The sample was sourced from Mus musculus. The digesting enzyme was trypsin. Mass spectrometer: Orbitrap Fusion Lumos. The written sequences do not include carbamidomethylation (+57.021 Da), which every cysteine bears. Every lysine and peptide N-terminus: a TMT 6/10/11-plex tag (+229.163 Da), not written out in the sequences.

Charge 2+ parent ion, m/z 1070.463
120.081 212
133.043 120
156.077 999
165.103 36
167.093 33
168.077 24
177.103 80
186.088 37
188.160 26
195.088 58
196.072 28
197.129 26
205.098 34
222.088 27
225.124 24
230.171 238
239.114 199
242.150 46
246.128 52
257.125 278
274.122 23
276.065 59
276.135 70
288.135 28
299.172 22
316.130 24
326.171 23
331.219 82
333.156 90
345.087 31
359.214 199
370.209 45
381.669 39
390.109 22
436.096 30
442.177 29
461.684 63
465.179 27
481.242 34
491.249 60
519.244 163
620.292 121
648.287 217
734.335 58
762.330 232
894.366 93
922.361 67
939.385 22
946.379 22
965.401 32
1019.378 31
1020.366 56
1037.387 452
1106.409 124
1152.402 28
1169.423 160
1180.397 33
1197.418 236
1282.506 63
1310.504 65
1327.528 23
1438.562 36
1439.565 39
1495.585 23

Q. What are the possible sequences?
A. {"ECENCDCLQGFQLTH": 0.99}

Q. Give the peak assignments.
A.
y1	156.077
y2	257.125
y3	370.209
b1	359.214
b2	519.244
b3	648.287
b4	762.330
b5	922.361
b6	1037.387
b7	1197.418
b8	1310.504
b9	1438.562
b10	1495.585
y2-H2O	239.114
y4-NH3	481.242
b6-H2O	1019.378
b6-NH3	1020.366
b7-NH3	1180.397
a1	331.219
a2	491.249
a3	620.292
a4	734.335
a5	894.366
a7	1169.423
a8	1282.506
internal GF-CO	177.103
internal QG	186.088
internal GF	205.098
internal LQ	242.150
internal CL-CO	246.128
internal CL	274.122
internal CD	276.065
internal FQ	276.135
internal LQG	299.172
internal QGF	333.156
internal NCD	390.109
internal CDC	436.096
imm. F	120.081
imm. C(cam)	133.043
tag ion	230.171
b9 isotope	1439.565

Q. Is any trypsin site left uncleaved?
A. Zero missed sites.